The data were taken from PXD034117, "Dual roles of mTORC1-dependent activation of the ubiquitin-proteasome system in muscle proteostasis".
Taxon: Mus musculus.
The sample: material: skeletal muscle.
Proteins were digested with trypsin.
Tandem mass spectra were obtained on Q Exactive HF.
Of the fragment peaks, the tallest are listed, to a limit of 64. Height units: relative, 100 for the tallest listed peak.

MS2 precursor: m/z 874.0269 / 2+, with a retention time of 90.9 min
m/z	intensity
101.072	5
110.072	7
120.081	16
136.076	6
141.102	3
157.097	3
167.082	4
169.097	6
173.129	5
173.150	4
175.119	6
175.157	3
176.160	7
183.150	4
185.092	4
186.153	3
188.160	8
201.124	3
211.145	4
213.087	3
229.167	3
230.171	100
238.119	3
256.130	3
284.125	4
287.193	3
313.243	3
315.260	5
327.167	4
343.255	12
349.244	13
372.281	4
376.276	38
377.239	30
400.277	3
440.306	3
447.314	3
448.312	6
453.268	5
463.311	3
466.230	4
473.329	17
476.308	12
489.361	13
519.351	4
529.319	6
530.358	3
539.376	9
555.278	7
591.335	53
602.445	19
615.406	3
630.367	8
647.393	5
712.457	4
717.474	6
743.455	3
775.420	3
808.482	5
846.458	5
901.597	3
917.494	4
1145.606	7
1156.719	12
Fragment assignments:
m/z 120.081: imm F
m/z 157.097: internal PS-CO
m/z 167.082: internal PS-H2O
m/z 185.092: internal PS
m/z 213.087: internal DP
m/z 230.171: whole tag
m/z 238.119: internal PSA-H2O
m/z 256.130: internal PSA
m/z 327.167: internal PSAA
m/z 349.244: a1
m/z 376.276: y1
m/z 377.239: b1
m/z 448.312: a2
m/z 476.308: b2
m/z 489.361: y2
m/z 555.278: internal PSAALD
m/z 591.335: b3
m/z 602.445: y3
m/z 717.474: y4
m/z 775.420: b5
m/z 846.458: b6
m/z 901.597: y6
m/z 917.494: b7
m/z 1145.606: b9
m/z 1156.719: y9
Candidate peptides:
  (+229.16)-FVDPSAALDLLK(+229.16) 99%
Chemical formula: C76[13C]8H137N15[15N]2O22
Theoretical neutral mass: 1746.0333 Da
Mass error: +3.4 ppm
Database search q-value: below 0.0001
Protein: Ubiquitin carboxyl-terminal hydrolase 28 (Usp28, Q5I043)
Precursor neutral mass: 1746.039 Da
Order not fixed by the main ion series: P4-S5